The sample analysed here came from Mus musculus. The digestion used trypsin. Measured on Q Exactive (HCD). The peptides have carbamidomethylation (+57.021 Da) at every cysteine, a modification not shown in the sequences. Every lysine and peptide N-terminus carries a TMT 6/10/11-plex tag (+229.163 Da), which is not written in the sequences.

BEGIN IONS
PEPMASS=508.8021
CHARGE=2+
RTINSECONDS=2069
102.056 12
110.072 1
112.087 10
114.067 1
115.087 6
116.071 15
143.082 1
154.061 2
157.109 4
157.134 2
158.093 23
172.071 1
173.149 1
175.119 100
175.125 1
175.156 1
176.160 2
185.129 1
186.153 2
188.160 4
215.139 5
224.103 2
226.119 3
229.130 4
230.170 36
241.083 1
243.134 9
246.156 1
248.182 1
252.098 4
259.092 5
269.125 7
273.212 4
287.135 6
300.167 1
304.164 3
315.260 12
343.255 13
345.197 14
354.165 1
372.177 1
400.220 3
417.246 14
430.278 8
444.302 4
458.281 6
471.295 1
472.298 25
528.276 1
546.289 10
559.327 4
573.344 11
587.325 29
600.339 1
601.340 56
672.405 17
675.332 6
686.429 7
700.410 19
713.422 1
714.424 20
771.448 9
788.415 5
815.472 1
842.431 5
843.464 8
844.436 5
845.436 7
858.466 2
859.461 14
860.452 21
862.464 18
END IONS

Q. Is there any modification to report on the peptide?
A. No, there is none to report.

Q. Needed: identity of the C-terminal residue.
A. Arginine (R).

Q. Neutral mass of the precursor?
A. Computed: 1015.590 Da. Method: (m/z − 1.00728) × 2.

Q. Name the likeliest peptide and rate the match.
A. DLELAAR
Probability correct: 98%

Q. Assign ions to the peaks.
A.
102.056  E immonium
112.087  R-NH3 immonium
157.109  y1-H2O
158.093  y1-NH3
175.119  y1
229.130  y2-NH3
230.170  intact tag
246.156  y2
300.167  y3-NH3
345.197  b1
430.278  y4
458.281  b2
587.325  b3
672.405  y6
700.410  b4
771.448  b5

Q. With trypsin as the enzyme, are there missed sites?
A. No missed sites.

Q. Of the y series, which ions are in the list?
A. y1, y2, y4 and y6.

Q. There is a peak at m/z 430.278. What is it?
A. Identity of m/z 430.278: y4 - the last 4 residues (LAAR), charge 1+.